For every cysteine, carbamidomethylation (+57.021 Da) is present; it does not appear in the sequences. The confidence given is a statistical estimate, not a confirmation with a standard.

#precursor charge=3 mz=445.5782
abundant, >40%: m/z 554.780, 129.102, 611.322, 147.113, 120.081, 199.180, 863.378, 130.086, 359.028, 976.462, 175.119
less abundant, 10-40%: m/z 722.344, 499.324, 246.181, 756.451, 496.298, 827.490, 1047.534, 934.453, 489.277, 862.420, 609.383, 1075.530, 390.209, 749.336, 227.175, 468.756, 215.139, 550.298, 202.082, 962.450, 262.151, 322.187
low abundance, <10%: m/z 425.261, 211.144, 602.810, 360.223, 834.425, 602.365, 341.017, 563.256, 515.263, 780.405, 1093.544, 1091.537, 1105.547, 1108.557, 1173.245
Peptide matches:
1. ILGDRFSWNVK [confident, 99%]
Modifications: none
Theoretical neutral mass: 1333.7143 Da
Cleavages seen: 7 of 10
From protein: Stalled ribosome sensor GCN1 (GCN1, Q92616)
Residues: 2313-2323
Protein's organism: Homo sapiens
Measured neutral mass: 1333.713 Da
Stretches of unproven order: G3-D4, F6-W8
Interpreted peaks:
* 120.081 = imm F
* 129.102 = y1-H2O
* 130.086 = y1-NH3
* 147.113 = y1
* 199.180 = a2
* 227.175 = b2
* 246.181 = y2
* 360.223 = y3
* 468.756 = y7²⁺
* 554.780 = y9²⁺
* 602.810 = y10-NH3²⁺
* 611.322 = y10²⁺
* 780.405 = y6
* 1108.557 = y9

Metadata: The sample was taken from Homo sapiens. The protease used was trypsin. The method of fragmentation was HCD.